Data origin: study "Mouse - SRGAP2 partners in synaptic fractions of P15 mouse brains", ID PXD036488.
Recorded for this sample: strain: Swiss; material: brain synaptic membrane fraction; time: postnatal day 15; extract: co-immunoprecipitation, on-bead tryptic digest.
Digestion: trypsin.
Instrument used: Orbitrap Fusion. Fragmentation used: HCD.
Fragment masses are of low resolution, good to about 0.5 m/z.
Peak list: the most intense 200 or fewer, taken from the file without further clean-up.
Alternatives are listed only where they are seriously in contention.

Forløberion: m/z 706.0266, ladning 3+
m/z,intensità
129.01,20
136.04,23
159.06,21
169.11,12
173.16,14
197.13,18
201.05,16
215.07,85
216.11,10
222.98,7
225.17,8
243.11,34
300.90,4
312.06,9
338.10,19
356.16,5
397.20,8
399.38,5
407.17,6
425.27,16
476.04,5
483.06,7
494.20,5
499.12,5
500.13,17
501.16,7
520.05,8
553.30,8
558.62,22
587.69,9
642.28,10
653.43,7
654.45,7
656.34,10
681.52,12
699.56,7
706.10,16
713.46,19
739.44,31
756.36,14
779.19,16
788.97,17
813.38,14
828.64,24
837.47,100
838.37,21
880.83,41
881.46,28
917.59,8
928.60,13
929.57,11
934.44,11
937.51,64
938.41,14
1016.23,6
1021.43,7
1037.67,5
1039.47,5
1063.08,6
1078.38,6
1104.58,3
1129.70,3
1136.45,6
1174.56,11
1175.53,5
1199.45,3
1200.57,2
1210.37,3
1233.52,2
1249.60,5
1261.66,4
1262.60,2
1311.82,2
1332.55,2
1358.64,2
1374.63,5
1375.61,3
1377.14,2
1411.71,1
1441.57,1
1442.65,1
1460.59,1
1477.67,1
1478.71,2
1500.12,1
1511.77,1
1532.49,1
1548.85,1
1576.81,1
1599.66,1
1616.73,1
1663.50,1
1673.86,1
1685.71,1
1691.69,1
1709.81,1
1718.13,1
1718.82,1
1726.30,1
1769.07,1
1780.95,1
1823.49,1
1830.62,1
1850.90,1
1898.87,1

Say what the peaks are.
500.13: y4+, 1021.43: y8+, 1136.45: y9+, 1249.60: y10+, 1477.67: y12+, 739.44: y12++, 1576.81: y13+, 788.97: y13++, 1673.86: y14+, 837.47: y14++, 558.62: y14+++, 880.83: y15++, 587.69: y15+++, 937.51: y16++, 243.11: b2+, 356.16: b3+, 934.44: b16++, 828.64: y14-H2O++, 928.60: y16-H2O++, 225.17: b2-H2O+, 338.10: b3-H2O+, 425.27: b4-H2O+, 215.07: a2+, 501.16: y4+ iso1

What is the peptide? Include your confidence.
  EILSPVDIIDRNNHHNMV (prob. 99%)